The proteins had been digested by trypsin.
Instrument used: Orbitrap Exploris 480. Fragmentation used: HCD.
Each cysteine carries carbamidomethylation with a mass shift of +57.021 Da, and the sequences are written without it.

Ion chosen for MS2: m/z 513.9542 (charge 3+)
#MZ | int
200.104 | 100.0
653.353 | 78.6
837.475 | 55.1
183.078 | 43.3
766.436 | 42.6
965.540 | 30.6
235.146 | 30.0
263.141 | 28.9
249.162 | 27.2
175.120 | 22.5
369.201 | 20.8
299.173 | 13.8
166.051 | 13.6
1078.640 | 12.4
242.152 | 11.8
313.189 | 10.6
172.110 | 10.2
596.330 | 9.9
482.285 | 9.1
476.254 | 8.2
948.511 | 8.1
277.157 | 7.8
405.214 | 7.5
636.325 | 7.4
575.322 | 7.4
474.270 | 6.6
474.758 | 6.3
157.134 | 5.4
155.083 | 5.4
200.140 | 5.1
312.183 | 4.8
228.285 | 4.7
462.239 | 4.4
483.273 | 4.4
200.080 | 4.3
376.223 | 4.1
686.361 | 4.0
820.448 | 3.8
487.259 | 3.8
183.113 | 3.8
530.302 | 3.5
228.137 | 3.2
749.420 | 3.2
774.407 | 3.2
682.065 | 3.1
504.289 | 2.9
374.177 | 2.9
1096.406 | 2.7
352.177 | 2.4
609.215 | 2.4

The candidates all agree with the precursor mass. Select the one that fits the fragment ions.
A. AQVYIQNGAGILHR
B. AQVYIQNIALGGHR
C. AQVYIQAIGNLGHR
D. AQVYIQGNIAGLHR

The answer is C, AQVYIQAIGNLGHR. Ion matches (b and y): 9 for A, 10 for B, 14 for C and 10 for D.

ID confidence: 99%
Labelled peaks: 172.110: a_2, 175.120: y_1, 183.078: b_2-NH3, 200.104: b_2, 200.140: int(QV-CO), 228.137: int(QV), 235.146: int(VY-CO), 242.152: int(IQ), 249.162: int(YI-CO), 263.141: int(VY), 277.157: int(YI), 299.173: b_3, 312.183: y_2, 313.189: int(IQA), 352.177: y_3-NH3, 369.201: y_3, 376.223: int(VYI), 405.214: int(YIQ), 462.239: b_4, 474.758: y_9-NH3^2, 476.254: int(YIQA), 482.285: y_4, 483.273: y_9^2, 575.322: b_5, 596.330: y_5, 636.325: y_6-NH3, 653.353: y_6, 686.361: b_6-NH3, 766.436: y_7, 820.448: y_8-NH3, 837.475: y_8, 948.511: y_9-NH3, 965.540: y_9